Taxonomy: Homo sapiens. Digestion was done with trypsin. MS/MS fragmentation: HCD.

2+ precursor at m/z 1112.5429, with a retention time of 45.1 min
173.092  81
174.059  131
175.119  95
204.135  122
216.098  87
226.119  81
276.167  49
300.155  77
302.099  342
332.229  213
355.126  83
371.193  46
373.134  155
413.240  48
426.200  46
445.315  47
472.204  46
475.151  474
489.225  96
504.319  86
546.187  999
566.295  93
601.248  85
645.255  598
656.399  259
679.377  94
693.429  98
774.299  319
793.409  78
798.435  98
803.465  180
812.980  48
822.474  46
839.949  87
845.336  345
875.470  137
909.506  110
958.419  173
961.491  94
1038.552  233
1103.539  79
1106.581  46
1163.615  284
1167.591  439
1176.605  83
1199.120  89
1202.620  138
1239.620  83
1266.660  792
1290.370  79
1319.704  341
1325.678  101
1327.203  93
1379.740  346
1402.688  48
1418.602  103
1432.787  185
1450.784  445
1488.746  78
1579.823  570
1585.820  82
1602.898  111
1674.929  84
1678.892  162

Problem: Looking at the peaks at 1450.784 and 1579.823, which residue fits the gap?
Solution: The spacing comes out at 129.039. That corresponds to glutamate (E), residue mass 129.043.

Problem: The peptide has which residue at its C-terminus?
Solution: K, lysine.

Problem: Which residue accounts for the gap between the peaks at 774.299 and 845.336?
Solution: Difference 71.037, in line with alanine (A) (residue mass 71.037).

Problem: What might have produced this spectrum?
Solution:
- (+42.01)-MEGDAVEAIVEESETFIKGK (very strong)

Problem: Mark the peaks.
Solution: 174.059 [b1], 204.135 [y2], 300.155 [internal AVE], 302.099 [internal EGD], 332.229 [y3], 371.193 [internal AVEA], 373.134 [internal EGDA], 413.240 [internal VEAI], 445.315 [y4], 475.151 [b4], 546.187 [b5], 645.255 [b6], 693.429 [y6], 774.299 [b7], 822.474 [y7], 839.949 [y15^2+], 845.336 [b8], 875.470 [y16^2+], 909.506 [y8], 958.419 [b9], 961.491 [y18^2+], 1038.552 [y9], 1103.539 [precursor-H2O^2+], 1167.591 [y10], 1266.660 [y11], 1379.740 [y12], 1450.784 [y13], 1579.823 [y14], 1678.892 [y15]

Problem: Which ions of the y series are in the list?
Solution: y2, y3, y4, y6, y7, y8, y9, y10, y11, y12, y13, y14, y15, y16 and y18.

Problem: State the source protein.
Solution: Transcriptional repressor CTCF (CTCF, P49711), residues 1 to 20.

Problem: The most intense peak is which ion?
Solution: The identity of the m/z 546.187 peak is b5: the first 5 residues (MEGDA), charge 1+.